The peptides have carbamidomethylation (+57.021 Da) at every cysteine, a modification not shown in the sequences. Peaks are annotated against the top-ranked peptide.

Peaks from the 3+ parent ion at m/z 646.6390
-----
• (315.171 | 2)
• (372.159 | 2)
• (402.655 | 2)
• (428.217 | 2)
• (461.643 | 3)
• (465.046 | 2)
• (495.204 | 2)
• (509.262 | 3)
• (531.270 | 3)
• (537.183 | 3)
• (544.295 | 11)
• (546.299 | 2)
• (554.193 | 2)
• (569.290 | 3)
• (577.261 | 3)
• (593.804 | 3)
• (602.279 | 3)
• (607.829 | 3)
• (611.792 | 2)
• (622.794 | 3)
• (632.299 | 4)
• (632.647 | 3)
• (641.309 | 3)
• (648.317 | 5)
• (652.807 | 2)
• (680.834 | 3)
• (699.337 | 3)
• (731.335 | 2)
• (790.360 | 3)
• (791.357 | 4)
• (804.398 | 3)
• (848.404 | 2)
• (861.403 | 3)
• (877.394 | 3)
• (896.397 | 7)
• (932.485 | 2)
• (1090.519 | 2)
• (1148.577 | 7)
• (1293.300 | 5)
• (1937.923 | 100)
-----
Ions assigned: 804.398 = y7, 932.485 = y8, 531.270 = y9++, 1148.577 = y10, 632.299 = y11++, 544.295 = b5, 790.360 = b7, 877.394 = b8, 896.397 = b16++, 315.171 = y3-NH3, 699.337 = y6-H2O, 495.204 = b9-NH3++, 602.279 = b11-H2O++, 731.335 = b13-NH3++, 1937.923 = precursor
Match: RVSSNMDSEKSEQQNAK
Reliability: strong, 90%
Elemental formula: C75H128N26O32S; Precursor error: +2.2 ppm; Explained intensity: 69%; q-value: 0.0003; Residues whose order the peaks leave open: R1-N5, S11-A16

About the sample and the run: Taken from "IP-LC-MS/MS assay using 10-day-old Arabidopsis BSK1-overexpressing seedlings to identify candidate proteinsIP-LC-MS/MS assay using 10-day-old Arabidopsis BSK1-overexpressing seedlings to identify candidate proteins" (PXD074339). Organism(s): Arabidopsis thaliana. Seedling proteins extracted in sucrose/Tris buffer, anti-GFP magnetic bead immunoprecipitation, DTT reduction, iodoacetamide alkylation, trypsin digestion; Easy-nLC 1200 coupled to timsTOF Pro LC-MS/MS. The protease here was trypsin. Instrument = timsTOF Pro; fragmentation = CID.